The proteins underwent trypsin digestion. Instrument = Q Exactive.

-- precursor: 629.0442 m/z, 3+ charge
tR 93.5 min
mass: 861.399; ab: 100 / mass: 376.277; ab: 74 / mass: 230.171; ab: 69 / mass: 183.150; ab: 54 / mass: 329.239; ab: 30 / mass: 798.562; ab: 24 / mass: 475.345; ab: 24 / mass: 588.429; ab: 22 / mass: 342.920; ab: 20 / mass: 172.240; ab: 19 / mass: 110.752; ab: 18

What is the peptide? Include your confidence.
[+229.1629]-VC[+57.0215]EENLLPILVK[+229.1629]
Estimated confidence: 99%

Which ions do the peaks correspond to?
230.171 intact tag
329.239 b1
376.277 y1
475.345 y2
588.429 y3
798.562 y5
861.399 b5

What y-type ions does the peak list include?
y1, y2, y3 and y5.

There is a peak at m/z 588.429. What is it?
The ion at m/z 588.429 is y3, corresponding to the last 3 residues (LVK), charge 1+.